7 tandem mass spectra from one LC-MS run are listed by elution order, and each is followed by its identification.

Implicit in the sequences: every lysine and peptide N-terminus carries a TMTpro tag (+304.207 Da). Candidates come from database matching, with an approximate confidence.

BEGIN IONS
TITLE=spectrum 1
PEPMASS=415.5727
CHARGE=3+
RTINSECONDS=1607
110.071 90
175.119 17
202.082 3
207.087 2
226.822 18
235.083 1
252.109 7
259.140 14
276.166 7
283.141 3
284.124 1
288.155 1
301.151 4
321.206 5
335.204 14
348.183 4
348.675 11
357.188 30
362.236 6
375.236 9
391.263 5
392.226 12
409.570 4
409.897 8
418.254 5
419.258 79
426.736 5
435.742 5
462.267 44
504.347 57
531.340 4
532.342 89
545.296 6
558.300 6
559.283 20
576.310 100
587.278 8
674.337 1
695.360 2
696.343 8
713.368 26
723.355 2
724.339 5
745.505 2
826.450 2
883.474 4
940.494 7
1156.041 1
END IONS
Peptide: GGIHNSVTR
Certainty: 99%
Alternatives: none found
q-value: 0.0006
Neutral mass: 1243.696 Da
Stretches of unproven order: none
Peak annotations: 110.07 immonium H, 175.12 y1+, 202.08 internal NS, 252.11 internal HN, 259.14 y2-NH3+, 276.17 y2+, 283.14 internal NSV-H2O, 288.16 internal SVT, 301.15 internal NSV, 335.20 b4++, 348.18 y6-H2O++, 348.68 y6-NH3++, 357.19 y6++, 362.24 b1+, 375.24 y3+, 391.26 a2+, 392.23 b5++, 409.57 precursor-H2O+++, 409.90 precursor-NH3+++, 419.26 b2+, 426.74 b6-H2O++, 435.74 b6++, 462.27 y4+, 504.35 a3+, 532.34 b3+, 558.30 y5-H2O+, 559.28 y5-NH3+, 576.31 y5+, 695.36 y6-H2O+, 696.34 y6-NH3+, 713.37 y6+, 826.45 y7+, 883.47 y8+

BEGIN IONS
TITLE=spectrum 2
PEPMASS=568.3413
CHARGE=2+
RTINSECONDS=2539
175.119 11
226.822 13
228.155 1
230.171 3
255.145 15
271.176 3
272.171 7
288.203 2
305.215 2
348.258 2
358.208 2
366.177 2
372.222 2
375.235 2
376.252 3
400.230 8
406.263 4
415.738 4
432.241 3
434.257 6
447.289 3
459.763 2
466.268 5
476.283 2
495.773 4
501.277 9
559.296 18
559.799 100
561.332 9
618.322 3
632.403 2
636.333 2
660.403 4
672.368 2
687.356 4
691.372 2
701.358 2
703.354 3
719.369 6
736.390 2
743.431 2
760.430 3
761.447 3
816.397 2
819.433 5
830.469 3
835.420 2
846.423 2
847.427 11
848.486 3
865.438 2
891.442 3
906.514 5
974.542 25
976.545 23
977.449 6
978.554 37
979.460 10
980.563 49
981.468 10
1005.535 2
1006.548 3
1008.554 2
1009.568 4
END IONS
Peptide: AANVTSIR
Certainty: 90%
Alternatives: none found
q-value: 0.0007
Neutral mass: 1134.668 Da
Stretches of unproven order: none
Peak annotations: 175.12 y1+, 271.18 y2-NH3+, 288.20 y2+, 305.22 tag ion, 348.26 a1+, 358.21 y3-NH3+, 375.24 y3+, 376.25 b1+, 447.29 b2+, 476.28 y4+, 561.33 b3+, 632.40 a4+, 660.40 b4+, 672.37 y6-NH3+, 743.43 b5-H2O+, 760.43 y7+, 761.45 b5+, 830.47 b6-H2O+, 848.49 b6+

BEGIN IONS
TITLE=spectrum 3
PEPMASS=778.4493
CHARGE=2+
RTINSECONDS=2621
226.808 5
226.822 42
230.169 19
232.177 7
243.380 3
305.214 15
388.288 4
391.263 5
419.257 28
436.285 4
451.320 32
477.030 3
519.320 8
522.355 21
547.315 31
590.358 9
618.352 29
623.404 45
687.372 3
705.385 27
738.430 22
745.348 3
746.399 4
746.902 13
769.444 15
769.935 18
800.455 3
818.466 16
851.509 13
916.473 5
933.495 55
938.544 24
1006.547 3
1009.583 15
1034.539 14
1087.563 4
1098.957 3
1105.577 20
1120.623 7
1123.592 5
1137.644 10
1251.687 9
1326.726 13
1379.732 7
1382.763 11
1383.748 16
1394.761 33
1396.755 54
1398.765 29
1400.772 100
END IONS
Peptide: NQASLDTAK
Certainty: 99%
Alternatives: none found
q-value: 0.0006
Neutral mass: 1554.884 Da
Stretches of unproven order: none
Peak annotations: 305.21 tag ion, 391.26 a1+, 419.26 b1+, 451.32 y1+, 519.32 a2+, 522.36 y2+, 547.32 b2+, 590.36 a3+, 618.35 b3+, 623.40 y3+, 687.37 b4-H2O+, 705.39 b4+, 738.43 y4+, 769.44 precursor-H2O++, 769.94 precursor-NH3++, 800.46 b5-H2O+, 818.47 b5+, 851.51 y5+, 916.47 b6-NH3+, 933.50 b6+, 938.54 y6+, 1006.55 a7+, 1009.58 y7+, 1034.54 b7+, 1087.56 b8-H2O+, 1105.58 b8+, 1120.62 y8-NH3+, 1137.64 y8+

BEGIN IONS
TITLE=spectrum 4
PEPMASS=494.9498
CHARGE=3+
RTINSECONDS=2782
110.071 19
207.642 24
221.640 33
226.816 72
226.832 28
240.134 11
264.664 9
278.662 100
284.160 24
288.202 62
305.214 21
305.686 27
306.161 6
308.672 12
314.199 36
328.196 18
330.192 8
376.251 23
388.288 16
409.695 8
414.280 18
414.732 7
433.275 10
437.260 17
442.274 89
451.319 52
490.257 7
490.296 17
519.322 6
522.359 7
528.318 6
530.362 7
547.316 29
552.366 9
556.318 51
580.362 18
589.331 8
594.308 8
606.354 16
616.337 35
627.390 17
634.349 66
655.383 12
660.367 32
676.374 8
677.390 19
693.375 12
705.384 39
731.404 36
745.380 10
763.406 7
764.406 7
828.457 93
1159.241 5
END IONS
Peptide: HNVPAAVSDLR
Certainty: 99%
Alternatives: none found
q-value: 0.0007
Neutral mass: 1481.828 Da
Stretches of unproven order: S8-D9, L10-R11
Peak annotations: 110.07 immonium H, 221.64 b1++, 240.13 internal PAA, 278.66 b2++, 288.20 y2+, 305.21 tag ion, 328.20 b3++, 414.28 a1+, 414.73 y8++, 442.27 b1+, 490.26 y4+, 528.32 a2+, 556.32 b2+, 589.33 y5+, 627.39 a3+, 655.38 b3+, 660.37 y6+, 731.40 y7+, 828.46 y8+

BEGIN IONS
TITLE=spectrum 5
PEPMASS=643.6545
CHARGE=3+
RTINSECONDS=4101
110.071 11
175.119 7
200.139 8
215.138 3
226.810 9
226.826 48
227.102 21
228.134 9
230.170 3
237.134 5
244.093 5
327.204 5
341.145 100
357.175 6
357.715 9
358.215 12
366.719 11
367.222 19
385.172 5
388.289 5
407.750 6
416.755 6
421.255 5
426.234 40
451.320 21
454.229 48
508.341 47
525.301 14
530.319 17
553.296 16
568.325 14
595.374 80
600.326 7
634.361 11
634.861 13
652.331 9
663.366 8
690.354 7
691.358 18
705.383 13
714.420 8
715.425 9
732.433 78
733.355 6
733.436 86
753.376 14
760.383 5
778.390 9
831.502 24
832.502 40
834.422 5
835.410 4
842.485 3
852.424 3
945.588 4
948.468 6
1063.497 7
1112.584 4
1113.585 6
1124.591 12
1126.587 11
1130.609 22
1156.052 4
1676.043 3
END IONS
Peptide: MTDTIDNEHFFVR
Certainty: 90%
Alternatives: none found
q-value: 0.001
Neutral mass: 1927.942 Da
Stretches of unproven order: M1-D3, F11-V12
Peak annotations: 110.07 immonium H, 175.12 y1+, 421.26 y3+, 568.33 y4+, 652.33 b3+, 705.38 y5+, 753.38 b4+, 834.42 y6+, 948.47 y7+, 1063.50 y8+

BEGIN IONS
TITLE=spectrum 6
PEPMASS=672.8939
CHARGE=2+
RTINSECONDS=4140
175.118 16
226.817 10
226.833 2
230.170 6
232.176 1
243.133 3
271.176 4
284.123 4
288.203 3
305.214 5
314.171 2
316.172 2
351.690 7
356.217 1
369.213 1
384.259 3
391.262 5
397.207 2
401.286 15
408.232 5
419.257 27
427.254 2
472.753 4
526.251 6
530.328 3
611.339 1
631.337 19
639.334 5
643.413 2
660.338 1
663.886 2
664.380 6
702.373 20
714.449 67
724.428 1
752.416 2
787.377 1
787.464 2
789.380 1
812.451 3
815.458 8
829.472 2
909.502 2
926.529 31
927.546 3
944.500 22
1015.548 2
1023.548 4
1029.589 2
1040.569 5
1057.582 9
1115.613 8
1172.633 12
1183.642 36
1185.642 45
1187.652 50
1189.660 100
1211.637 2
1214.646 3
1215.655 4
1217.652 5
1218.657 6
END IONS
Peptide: NPDALELIR
Certainty: 99%
Alternatives: none found
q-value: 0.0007
Neutral mass: 1343.773 Da
Stretches of unproven order: none
Peak annotations: 175.12 y1+, 243.13 internal LE, 271.18 y2-NH3+, 284.12 internal PDA, 288.20 y2+, 305.21 tag ion, 314.17 internal ALE, 356.22 internal LEL, 384.26 y3-NH3+, 391.26 a1+, 397.21 internal PDAL, 401.29 y3+, 419.26 b1+, 427.25 internal ALEL, 526.25 internal PDALE, 530.33 y4+, 631.34 b3+, 639.33 internal PDALEL, 643.41 y5+, 663.89 precursor-H2O++, 664.38 precursor-NH3++, 702.37 b4+, 714.45 y6+, 787.46 a5+, 812.45 y7-NH3+, 815.46 b5+, 829.47 y7+, 909.50 y8-NH3+, 926.53 y8+, 944.50 b6+, 1029.59 a7+, 1057.58 b7+

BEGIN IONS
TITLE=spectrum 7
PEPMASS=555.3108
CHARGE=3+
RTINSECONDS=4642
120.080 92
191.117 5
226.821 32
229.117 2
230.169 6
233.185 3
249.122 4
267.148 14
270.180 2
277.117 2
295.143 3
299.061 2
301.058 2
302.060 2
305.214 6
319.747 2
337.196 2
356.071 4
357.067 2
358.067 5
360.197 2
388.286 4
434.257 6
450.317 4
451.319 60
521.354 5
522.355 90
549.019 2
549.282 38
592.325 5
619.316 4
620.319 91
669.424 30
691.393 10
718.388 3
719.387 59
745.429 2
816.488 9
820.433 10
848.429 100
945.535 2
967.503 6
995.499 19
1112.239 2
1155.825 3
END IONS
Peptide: EDAVEFFAK
Certainty: 99%
Alternatives: none found
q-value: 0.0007
Neutral mass: 1662.911 Da
Stretches of unproven order: none
Peak annotations: 120.08 immonium F, 229.12 internal VE, 249.12 internal EF-CO, 267.15 internal FF-CO, 277.12 internal EF, 295.14 internal FF, 305.21 tag ion, 434.26 b1+, 451.32 y1+, 522.36 y2+, 549.28 b2+, 592.33 a3+, 620.32 b3+, 669.42 y3+, 691.39 a4+, 719.39 b4+, 816.49 y4+, 820.43 a5+, 848.43 b5+, 945.54 y5+, 967.50 a6+, 995.50 b6+

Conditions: The proteins underwent trypsin digestion. Acquired on Orbitrap Fusion Lumos.